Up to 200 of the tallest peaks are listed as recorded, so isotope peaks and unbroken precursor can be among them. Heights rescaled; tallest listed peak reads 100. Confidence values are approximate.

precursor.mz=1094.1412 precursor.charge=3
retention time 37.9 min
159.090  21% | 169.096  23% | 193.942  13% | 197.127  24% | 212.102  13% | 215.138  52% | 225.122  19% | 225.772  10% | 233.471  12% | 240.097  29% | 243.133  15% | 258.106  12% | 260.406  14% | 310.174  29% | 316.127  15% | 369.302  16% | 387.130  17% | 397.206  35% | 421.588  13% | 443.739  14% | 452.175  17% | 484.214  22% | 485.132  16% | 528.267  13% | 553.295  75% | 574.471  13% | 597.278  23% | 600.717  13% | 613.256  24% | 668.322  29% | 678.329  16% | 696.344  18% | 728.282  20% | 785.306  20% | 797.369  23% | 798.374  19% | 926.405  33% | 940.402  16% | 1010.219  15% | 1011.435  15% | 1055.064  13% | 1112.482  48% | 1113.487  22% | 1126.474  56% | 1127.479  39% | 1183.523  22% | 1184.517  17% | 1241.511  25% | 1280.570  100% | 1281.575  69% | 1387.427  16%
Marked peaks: y2 = 310.174, y3 = 397.206, y5 = 553.295, y6 = 668.322, y7 = 797.369, y8 = 926.405, y9 = 1112.482, y10 = 1183.523, y11 = 1280.570, b2 = 243.133, b2-H2O = 225.122, a2 = 215.138, internal PA = 169.096, internal PN = 212.102, internal EQ-H2O = 240.097, internal EQ = 258.106, internal WE = 316.127, internal PAWE = 484.214, internal PNFTH = 597.278, internal PAWEE = 613.256, internal PNFTHV = 696.344, internal PAWEED = 728.282, imm. W = 159.090, y7 13C = 798.374, y9 13C = 1113.487, y10 13C = 1184.517, y11 13C = 1281.575
Hits: {"ELEQM(ox)DPNFTHVEADDIPAWEEDGVSYK": 0.90}
Mods: oxidation on M5
Precursor mass error: -5.3 ppm
Backbone bonds with an ion: 10 of 27
Protein match: Pirin domain protein (Fjoh_3490, A5FE66)
Residues: 128-155
Protein's organism: Flavobacterium johnsoniae
Neutral mass: 3279.402 Da

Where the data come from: The sample was sourced from Flavobacterium johnsoniae UW101. Recorded for this sample: strain: UW101; material: soluble fraction; extract: SDS-PAGE gel bands, trypsin digest. Digestion enzyme: trypsin. Instrument | Orbitrap Fusion Lumos.